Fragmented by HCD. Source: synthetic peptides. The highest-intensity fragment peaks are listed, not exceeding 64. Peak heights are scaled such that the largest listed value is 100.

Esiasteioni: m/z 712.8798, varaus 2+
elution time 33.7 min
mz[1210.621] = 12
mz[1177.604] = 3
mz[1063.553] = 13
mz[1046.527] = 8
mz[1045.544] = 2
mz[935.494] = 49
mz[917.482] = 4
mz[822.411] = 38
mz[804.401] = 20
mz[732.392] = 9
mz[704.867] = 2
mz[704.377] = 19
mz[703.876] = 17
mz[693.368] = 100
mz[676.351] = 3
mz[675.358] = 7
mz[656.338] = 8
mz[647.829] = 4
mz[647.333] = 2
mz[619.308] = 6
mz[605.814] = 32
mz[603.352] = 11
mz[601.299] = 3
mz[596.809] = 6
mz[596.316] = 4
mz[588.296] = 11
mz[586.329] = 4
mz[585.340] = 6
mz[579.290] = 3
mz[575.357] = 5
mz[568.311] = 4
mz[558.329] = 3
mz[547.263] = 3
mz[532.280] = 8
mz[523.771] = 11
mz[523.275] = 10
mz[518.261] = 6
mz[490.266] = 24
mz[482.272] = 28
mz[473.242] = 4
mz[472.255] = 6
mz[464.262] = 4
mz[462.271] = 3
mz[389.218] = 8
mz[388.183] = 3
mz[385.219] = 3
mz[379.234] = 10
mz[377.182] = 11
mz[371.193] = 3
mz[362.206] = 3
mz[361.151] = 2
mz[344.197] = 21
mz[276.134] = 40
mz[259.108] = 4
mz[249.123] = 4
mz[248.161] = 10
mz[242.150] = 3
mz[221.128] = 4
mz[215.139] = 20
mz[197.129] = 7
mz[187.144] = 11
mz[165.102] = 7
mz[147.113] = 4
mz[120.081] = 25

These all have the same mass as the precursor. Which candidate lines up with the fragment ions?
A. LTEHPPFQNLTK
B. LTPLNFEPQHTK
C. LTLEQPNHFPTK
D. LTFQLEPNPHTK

Select D (LTFQLEPNPHTK).

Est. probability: 99%
Peaks accounted for: 120.081 Imm-F; 147.113 y1; 187.144 a2; 197.129 b2-H2O; 215.139 b2; 221.128 internal TF-CO; 242.150 internal QL; 248.161 y2; 249.123 internal TF; 276.134 internal FQ; 344.197 b3-H2O; 362.206 b3; 371.193 internal QLE; 377.182 internal TFQ; 385.219 y3; 389.218 internal FQL; 462.271 a4; 464.262 y4-H2O; 472.255 b4-H2O; 473.242 b4-NH3; 482.272 y4; 490.266 b4; 518.261 internal FQLE; 523.275 y9-H2O 2+; 523.771 y9-NH3 2+; 532.280 y9 2+; 547.263 internal PNPHT; 575.357 a5; 579.290 y5-NH3; 585.340 b5-H2O; 586.329 b5-NH3; 596.316 y5; 596.809 y10-H2O 2+; 603.352 b5; 605.814 y10 2+; 647.333 y11-H2O 2+; 647.829 y11-NH3 2+; 656.338 y11 2+; 675.358 y6-H2O; 693.368 y6; 703.876 prec-H2O 2+; 704.377 prec-H2O 2+ isotope; 732.392 b6; 804.401 y7-H2O; 822.411 y7; 917.482 y8-H2O; 935.494 y8; 1045.544 y9-H2O; 1046.527 y9-NH3; 1063.553 y9; 1177.604 b10; 1210.621 y10